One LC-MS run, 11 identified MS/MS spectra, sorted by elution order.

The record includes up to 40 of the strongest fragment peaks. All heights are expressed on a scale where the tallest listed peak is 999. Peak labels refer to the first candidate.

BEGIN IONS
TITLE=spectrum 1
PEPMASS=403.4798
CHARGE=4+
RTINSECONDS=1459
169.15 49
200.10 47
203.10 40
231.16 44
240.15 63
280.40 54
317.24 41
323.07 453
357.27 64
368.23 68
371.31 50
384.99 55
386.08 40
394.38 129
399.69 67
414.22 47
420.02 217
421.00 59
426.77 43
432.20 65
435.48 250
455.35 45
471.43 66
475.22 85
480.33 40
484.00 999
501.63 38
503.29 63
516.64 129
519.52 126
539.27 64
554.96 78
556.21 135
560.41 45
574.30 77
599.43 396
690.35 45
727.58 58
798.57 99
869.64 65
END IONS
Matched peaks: y5 599.43 | y6 +K 727.58 | y7 +A 798.57 | y8 +A 869.64 | y8^2+ 435.48 | y9^2+ +P 484.00 | y9^3+ 323.07 | y10^2+ +A 519.52 | y11^2+ +A 554.96 | y12^3+ +A 394.38 | b2 +TE 231.16 | b4 +NS 432.20 | b5 +A 503.29 | b6 +A 574.30 | y3-NH3 357.27 | b4-H2O 414.22 | b6-H2O 556.21 | a2 203.10 | a3 317.24 | a5 475.22
Top candidate: TENSAAAPAAKPKRAK
Confidence: confident
Also possible: none in contention
Mods: none; Molecular formula: C68H119N23O22; Protein: Histone H1.0 (H1-0, A0A6J0T411)

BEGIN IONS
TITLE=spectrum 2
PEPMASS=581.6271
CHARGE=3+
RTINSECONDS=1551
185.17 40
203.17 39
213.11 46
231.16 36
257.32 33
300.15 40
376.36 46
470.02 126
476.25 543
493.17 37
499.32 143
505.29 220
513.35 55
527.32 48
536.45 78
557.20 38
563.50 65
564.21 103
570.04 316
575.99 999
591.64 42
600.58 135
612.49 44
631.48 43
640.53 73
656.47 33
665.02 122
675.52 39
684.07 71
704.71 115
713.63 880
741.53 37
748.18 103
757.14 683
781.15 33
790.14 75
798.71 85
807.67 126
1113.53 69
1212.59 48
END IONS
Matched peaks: y3 +TKK 376.36 | y4 +H 513.35 | y5 +V 612.49 | y6 +E 741.53 | y9^2+ +RSS 536.45 | y10^2+ +Q 600.58 | y11^2+ +E 665.02 | y12^2+ +P 713.63 | y12^3+ 476.25 | y13^2+ +S 757.14 | y13^3+ 505.29 | y14^2+ +T 807.67 | b2 +ET 231.16 | y12-H2O^3+ 470.02 | y13-H2O^2+ 748.18 | b2-H2O 213.11 | b10-H2O 1113.53 | b10-H2O^2+ 557.20 | b11-H2O 1212.59 | b12-H2O^2+ 675.52 | a2 203.17 | y13-H2O^3+ or y13-NH3^3+ 499.32 | y12-H2O^2+ or y12-NH3^2+ 704.71 | b14^2+ or y14-H2O^2+ 798.71 | precursor-H2O^3+ 575.99
Top candidate: ETSPEQRSSEVHTKK
Confidence: confident
Also possible: none in contention
Mods: none; Molecular formula: C71H119N23O28; Protein: Desmin (DES, A0A6J0THG0)

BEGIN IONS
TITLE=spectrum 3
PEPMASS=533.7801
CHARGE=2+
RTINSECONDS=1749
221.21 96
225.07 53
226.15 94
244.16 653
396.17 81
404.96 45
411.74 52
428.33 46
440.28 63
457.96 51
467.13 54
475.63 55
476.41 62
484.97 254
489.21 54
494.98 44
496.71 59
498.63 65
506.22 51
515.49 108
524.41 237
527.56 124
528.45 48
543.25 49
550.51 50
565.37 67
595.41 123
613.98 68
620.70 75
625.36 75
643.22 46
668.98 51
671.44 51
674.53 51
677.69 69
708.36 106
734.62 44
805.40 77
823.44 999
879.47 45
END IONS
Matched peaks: y2 +PK 244.16 | y5 +ALD 543.25 | y6 +K 671.44 | y7^2+ +H 404.96 | b3 +[+42.0106]-SEH 396.17 | b4 +K 524.41 | b5 +A 595.41 | b6 +L 708.36 | b7 +D 823.44 | y2-H2O 226.15 | b4-H2O 506.22 | b7-H2O 805.40
Top candidate: [+42.0106]-SEHKALDPK
Confidence: confident
Also possible: none in contention
Mods: acetylation on the N-terminus; Molecular formula: C46H75N13O16; Protein: Serine/threonine-protein phosphatase (PPP3CA, A0A6J0USC7)

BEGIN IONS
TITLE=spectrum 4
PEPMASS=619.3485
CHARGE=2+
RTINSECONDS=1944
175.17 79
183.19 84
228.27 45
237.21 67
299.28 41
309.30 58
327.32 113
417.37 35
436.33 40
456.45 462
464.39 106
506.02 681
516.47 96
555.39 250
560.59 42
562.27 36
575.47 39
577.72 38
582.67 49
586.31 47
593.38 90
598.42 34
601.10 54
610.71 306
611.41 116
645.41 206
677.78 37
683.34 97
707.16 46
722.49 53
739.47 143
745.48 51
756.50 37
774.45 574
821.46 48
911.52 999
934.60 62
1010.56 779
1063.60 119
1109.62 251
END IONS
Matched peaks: y1 +R 175.17 | y3 +IE 417.37 | y4 +V 516.47 | y5 +E 645.41 | y6 +E 774.45 | y7 +H 911.52 | y7^2+ 456.45 | y8 +V 1010.56 | y8^2+ 506.02 | y9 +V 1109.62 | y9^2+ 555.39 | b2 +KV 228.27 | b3 +V 327.32 | b4 +H 464.39 | b5 +E 593.38 | b6 +E 722.49 | b7 +V 821.46 | b8 +I 934.60 | b9 +E 1063.60 | y6-H2O 756.50 | b3-H2O 309.30 | b5-H2O 575.47 | a3 299.28 | a4 436.33 | precursor-H2O^2+ 610.71
Top candidate: KVVHEEVIER
Confidence: confident
Also possible: none in contention
Mods: none; Molecular formula: C54H92N16O17; Protein: Titin (TTN, A0ABM5EUM0)

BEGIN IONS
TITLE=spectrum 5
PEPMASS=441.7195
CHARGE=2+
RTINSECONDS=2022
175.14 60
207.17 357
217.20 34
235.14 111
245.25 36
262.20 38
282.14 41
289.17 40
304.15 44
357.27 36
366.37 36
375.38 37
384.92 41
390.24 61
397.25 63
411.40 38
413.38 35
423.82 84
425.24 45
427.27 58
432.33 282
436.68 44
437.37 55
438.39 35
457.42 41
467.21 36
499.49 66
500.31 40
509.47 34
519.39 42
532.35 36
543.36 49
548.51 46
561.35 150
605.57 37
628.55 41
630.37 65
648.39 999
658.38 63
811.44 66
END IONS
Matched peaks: y1 +R 175.14 | y2 +S 262.20 | y3 +I 375.38 | y4 +G 432.33 | y5 +E 561.35 | y6 +S 648.39 | y7 +Y 811.44 | b2 +AY 235.14 | y2-NH3 245.25 | y3-H2O 357.27 | y5-H2O 543.36 | y6-H2O 630.37 | b3-H2O 304.15 | a2 207.17
Top candidate: AYSEGISR
Confidence: confident
Also possible: none in contention
Mods: none; Molecular formula: C37H59N11O14; Protein: Citrate synthase (CS, A0A6J0SWI3)

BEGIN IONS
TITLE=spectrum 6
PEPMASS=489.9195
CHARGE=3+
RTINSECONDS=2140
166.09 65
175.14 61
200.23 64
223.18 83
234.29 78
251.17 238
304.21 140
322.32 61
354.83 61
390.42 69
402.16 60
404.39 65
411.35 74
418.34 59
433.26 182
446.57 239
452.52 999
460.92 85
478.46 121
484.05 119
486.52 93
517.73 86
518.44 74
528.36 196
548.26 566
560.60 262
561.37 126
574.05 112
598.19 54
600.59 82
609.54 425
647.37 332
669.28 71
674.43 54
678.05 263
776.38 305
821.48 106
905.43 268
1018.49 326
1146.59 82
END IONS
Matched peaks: y1 +R 175.14 | y2 +E 304.21 | y3 +E 433.26 | y4 +D 548.26 | y5 +V 647.37 | y6 +E 776.38 | y7 +E 905.43 | y8 +I 1018.49 | y9 +K 1146.59 | y10^2+ +A 609.54 | y11^2+ +H 678.05 | b2 +LH 251.17 | b3 +A 322.32 | b7 821.48 | b7^2+ 411.35 | b8^2+ +V 460.92 | b9^2+ +D 518.44 | b6-H2O 674.43 | b7-H2O^2+ 402.16 | a2 223.18 | y11-H2O^3+ or y11-NH3^3+ 446.57 | y9^2+ or b10-H2O^2+ 574.05 | precursor-H2O^3+ 484.05
Top candidate: LHAKIEEVDEER
Confidence: confident
Also possible: none in contention
Mods: none; Molecular formula: C62H102N18O23; Protein: Troponin I, fast skeletal muscle (TNNI2, A0ABM5F8N1)

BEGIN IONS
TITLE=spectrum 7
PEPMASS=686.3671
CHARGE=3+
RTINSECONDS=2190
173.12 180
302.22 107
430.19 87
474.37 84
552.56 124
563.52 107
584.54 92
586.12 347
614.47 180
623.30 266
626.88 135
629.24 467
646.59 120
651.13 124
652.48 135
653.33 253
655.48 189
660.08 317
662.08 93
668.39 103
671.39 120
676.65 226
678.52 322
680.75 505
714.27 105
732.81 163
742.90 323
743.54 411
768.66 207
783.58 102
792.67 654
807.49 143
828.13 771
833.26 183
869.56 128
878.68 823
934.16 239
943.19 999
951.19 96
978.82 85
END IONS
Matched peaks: y10^2+ 614.47 | y11^2+ +K 678.52 | y12^2+ +E 742.90 | y13^2+ +V 792.67 | y14^2+ +A 828.13 | y14^3+ 552.56 | y15^2+ +T 878.68 | y15^3+ 586.12 | y16^2+ +E 943.19 | y16^3+ 629.24 | y17^2+ +A 978.82 | b2 +TA 173.12 | b3 +E 302.22 | b5 +TA 474.37 | b11^2+ 584.54 | y13-H2O^2+ 783.58 | y15-H2O^2+ 869.56 | precursor-H2O^3+ 680.75
Top candidate: TAETAVEKTVHVEHPRPR
Confidence: confident
Also possible: none in contention
Mods: none; Molecular formula: C88H145N29O28; Protein: Titin (TTN, A0ABM5EUM0)

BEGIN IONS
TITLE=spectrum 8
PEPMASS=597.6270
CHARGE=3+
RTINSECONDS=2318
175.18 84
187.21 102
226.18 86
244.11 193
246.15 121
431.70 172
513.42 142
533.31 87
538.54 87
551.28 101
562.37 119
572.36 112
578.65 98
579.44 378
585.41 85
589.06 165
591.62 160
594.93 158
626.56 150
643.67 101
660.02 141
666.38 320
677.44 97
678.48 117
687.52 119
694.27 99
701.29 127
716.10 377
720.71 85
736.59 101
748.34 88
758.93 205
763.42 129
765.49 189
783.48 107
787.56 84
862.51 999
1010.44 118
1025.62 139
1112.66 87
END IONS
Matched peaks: y1 +R 175.18 | y5 579.44 | y6 +S 666.38 | y7 +V 765.49 | y8 +P 862.51 | y9 +Y 1025.62 | y9^2+ 513.42 | y10 +S 1112.66 | y13^2+ +SSS 687.52 | y14^2+ +G 716.10 | y5-NH3 562.37 | y13-H2O^2+ 678.48 | b3-H2O 244.11 | b9-H2O 748.34
Top candidate: SSSVGSSSSYPVSPAHVR
Confidence: confident
Also possible: none in contention
Mods: none; Molecular formula: C75H119N23O28; Protein: Plectin isoform X1 (PLEC, A0A6J0ULI9)

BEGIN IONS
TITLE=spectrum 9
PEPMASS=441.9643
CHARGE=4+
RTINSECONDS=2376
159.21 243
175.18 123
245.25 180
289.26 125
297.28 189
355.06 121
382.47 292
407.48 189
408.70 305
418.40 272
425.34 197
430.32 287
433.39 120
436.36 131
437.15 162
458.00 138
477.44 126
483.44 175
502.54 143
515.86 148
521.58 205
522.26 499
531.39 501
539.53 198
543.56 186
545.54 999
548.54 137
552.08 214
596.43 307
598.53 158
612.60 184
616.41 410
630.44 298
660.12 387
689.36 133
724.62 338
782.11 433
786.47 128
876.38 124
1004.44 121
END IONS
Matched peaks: y1 +R 175.18 | y2 +N 289.26 | y3 +E 418.40 | y4 +I 531.39 | y5 +V 630.44 | y9^2+ 552.08 | y10^2+ +E 616.41 | y11^2+ +S 660.12 | y12^2+ +E 724.62 | y12^3+ 483.44 | y13^2+ +D 782.11 | y14^3+ +A 545.54 | b8 876.38 | y7-H2O^2+ 436.36
Top candidate: MADESERGMKVIENR
Confidence: confident
Also possible: none in contention
Mods: none; Molecular formula: C70H121N23O26S2; Protein: Tropomyosin beta chain isoform X1 (TPM2, A0ABM5FUY5)

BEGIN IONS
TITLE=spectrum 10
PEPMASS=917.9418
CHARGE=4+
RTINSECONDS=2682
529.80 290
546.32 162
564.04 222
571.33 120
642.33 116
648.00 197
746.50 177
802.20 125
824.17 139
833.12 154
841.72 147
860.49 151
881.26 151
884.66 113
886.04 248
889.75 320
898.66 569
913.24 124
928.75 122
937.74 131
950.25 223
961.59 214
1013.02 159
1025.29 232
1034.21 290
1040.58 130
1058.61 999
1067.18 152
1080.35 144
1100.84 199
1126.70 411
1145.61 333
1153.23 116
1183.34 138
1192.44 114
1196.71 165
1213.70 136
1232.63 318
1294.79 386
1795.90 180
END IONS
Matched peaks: y4 546.32 | y6 +SI 746.50 | y7 +N 860.49 | y9 +PT 1058.61 | y9^2+ 529.80 | y10 +S 1145.61 | y11 +S 1232.63 | y15^2+ 802.20 | y18^2+ +PSS 937.74 | b19 1795.90 | b19^2+ 898.66 | b22^2+ +PSS 1034.21 | y5-NH3 642.33 | y9-H2O 1040.58 | b18-H2O^2+ 833.12 | b19-H2O^2+ 889.75 | y8 or b10 961.59
Top candidate: SKKGSSEASVSSNASTSSIPSSPSDASSPTNSIIEER
Confidence: fairly confident
Also possible: none in contention
Mods: none; Molecular formula: C147H246N44O65; Protein: Glycogen [starch] synthase (GYS1, A0A6J0TLP2)

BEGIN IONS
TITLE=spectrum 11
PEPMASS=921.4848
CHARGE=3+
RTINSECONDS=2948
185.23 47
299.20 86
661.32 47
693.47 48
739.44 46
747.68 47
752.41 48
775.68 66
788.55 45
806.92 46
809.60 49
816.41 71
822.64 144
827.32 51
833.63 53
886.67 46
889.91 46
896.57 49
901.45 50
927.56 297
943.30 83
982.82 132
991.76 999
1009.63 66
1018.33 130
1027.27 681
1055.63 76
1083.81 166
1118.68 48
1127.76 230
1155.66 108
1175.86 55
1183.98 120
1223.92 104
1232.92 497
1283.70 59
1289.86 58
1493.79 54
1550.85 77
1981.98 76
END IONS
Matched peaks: y5 693.47 | y7 +PH 927.56 | y9 +EV 1155.66 | y10 +K 1283.70 | y12 +PL 1493.79 | y12^2+ 747.68 | y13 +G 1550.85 | y16^2+ +GYN 943.30 | y17 +P 1981.98 | y17^2+ 991.76 | y17^3+ 661.32 | y18^2+ +A 1027.27 | y19^2+ +I 1083.81 | y21^2+ +NS 1183.98 | y22^2+ +P 1232.92 | y23^2+ +N 1289.86 | b2 +AL 185.23 | b3 +N 299.20 | y8-NH3 1009.63 | y17-H2O^2+ 982.82 | y18-H2O^2+ 1018.33 | y22-H2O^2+ 1223.92
Top candidate: ALNPNSIAPGYNGPLKEVPHEKFNR
Confidence: confident
Also possible: none in contention
Mods: none; Molecular formula: C124H192N36O36; Protein: Myozenin-3 (MYOZ3, A0A6J0UYA4)

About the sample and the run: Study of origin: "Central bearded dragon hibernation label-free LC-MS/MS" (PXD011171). The sample was obtained from Pogona vitticeps. Protein digestion was performed with trypsin. Instrument of acquisition: Orbitrap Fusion Lumos. Low-resolution MS/MS; allow 0.5 m/z on fragment masses.